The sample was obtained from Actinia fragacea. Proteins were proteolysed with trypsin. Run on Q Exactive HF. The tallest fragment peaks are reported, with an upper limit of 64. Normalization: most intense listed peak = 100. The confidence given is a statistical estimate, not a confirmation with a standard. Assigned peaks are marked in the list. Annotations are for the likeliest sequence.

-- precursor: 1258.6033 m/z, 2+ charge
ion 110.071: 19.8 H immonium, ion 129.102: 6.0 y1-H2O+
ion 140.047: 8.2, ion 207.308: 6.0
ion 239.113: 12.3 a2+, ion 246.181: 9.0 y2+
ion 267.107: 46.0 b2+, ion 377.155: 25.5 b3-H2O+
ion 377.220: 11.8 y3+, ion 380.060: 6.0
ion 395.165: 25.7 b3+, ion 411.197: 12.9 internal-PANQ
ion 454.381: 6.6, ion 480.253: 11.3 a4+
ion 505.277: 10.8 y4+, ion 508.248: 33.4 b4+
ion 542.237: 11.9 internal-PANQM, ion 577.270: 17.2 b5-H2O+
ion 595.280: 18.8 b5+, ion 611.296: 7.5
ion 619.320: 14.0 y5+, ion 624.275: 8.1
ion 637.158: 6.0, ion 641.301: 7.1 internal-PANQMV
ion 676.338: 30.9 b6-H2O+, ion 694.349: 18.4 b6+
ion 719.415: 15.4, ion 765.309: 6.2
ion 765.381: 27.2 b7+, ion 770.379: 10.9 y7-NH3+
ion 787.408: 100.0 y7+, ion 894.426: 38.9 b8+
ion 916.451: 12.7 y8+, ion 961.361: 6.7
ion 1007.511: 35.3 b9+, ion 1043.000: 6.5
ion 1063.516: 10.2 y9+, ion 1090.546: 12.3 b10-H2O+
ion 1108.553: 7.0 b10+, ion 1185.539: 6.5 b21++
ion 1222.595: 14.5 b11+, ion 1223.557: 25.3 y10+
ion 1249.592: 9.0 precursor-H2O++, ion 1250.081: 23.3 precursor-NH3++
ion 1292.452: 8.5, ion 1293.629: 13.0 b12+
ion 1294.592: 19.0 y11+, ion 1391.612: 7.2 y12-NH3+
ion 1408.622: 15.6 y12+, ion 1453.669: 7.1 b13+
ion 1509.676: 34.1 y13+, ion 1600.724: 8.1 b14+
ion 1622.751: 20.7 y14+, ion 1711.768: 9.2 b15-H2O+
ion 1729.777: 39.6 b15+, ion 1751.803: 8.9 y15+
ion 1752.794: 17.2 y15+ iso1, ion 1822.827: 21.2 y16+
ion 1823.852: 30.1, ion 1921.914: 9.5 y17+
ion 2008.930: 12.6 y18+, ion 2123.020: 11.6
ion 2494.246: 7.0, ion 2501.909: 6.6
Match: HEQLSVAEITNAC(+57.02)FEPANQMVK (very high)
Chemical formula: C107H170N30O36S2
Precursor mass error: +3.4 ppm
Observed mass: 2515.192 Da
Termini: one end was not made by the enzyme
Residues the ladder does not order: H1-E2, P16-A17